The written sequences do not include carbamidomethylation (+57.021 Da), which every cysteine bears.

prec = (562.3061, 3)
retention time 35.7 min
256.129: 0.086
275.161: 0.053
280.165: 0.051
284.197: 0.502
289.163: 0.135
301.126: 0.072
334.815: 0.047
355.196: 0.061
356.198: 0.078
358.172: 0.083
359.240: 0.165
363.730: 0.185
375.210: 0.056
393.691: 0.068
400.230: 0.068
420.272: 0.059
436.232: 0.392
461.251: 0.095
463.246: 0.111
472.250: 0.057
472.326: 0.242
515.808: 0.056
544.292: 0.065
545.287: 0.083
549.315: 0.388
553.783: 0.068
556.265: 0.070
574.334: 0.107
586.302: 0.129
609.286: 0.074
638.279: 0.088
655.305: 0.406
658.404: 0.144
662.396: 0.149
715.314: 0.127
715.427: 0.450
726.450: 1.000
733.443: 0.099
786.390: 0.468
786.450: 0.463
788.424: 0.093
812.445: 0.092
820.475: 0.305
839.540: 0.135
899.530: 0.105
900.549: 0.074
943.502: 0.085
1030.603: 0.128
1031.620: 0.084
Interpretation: ANDPTGVPISALIFGGR (fairly high)
Mass error: +1.2 ppm
Backbone bonds with an ion: 7 of 16
Protein: Phosphoenolpyruvate carboxykinase [GTP] (pckG, A0AAE6KWQ7)
Position in protein: 395-411
Order not shown by the fragments: A1-V7, P8-I9, G15-R17
Annotation: 655.305 -> b7, 436.232 -> y4, 549.315 -> y5, 820.475 -> y8, 662.396 -> y6, 289.163 -> y3, 1030.603 -> y10, 733.443 -> y7, 638.279 -> b7-NH3, 256.129 -> PTG internal, 355.196 -> PTGV internal, 515.808 -> y10^2+, 275.161 -> y5^2+

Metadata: Species of origin: Myxococcus xanthus. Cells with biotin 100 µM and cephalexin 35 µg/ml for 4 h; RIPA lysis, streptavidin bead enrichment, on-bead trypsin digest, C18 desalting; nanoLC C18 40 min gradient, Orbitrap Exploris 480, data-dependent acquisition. Sample conditions: material: cells; treatment: biotin 100 µM and cephalexin 35 µg/ml; time: 4 h; medium: 1% CTT liquid medium; extract: streptavidin enrichment of biotinylated proteins, on-bead tryptic digest. The protein sample was treated with trypsin for digestion. Precursors were fragmented using HCD; instrument: Orbitrap Exploris 480.